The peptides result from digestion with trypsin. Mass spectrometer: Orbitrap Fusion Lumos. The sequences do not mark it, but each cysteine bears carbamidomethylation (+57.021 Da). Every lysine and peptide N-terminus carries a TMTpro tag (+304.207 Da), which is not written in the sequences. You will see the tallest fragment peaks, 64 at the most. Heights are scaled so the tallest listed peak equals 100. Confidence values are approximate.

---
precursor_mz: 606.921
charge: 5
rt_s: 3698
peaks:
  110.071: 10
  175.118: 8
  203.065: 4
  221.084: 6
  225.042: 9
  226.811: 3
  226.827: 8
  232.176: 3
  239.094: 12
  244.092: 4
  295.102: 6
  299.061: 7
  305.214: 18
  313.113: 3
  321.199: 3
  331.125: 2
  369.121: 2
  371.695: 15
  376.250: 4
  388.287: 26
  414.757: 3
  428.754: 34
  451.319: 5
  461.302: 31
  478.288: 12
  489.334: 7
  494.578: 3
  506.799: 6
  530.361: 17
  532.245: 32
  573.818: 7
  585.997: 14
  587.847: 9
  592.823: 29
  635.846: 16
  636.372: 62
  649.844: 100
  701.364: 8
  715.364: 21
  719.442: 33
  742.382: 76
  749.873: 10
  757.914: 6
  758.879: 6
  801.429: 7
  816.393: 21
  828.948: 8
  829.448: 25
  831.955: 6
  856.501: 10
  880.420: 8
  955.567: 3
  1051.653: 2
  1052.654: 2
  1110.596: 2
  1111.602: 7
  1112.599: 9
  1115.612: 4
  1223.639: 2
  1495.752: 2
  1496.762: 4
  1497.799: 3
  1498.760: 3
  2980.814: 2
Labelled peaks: [(175.118, "y1"), (532.245, "y6"), (742.382, "y8"), (371.695, "y8²⁺"), (587.847, "y9²⁺"), (636.372, "y10²⁺"), (757.914, "y12²⁺"), (801.429, "y13²⁺"), (376.250, "b1"), (489.334, "b2"), (719.442, "b4"), (856.501, "b5"), (428.754, "b5²⁺"), (955.567, "b6"), (478.288, "b6²⁺"), (506.799, "b7²⁺"), (592.823, "b9²⁺"), (649.844, "b10²⁺"), (715.364, "b11²⁺"), (758.879, "b12²⁺"), (816.393, "b13²⁺"), (880.420, "b14²⁺"), (1497.799, "y12-NH3"), (749.873, "b12-H2O²⁺"), (203.065, "internal-SD"), (244.092, "internal-DQ"), (313.113, "internal-SDQ-H2O"), (331.125, "internal-SDQ"), (530.361, "internal-PK"), (110.071, "immonium H"), (305.214, "tag ion")]
Peptide call: ALMVHVGGDNMSDQPKPLGGGGER
Probability correct: 0.99
PTMs: only the fixed ones
Molecular formula: C116[13C]14H214N34[15N]4O40S2
Bond coverage: 16 of 23
Residues whose order the peaks leave open: M3-V4, G8-D9, P17-L18, G19-E23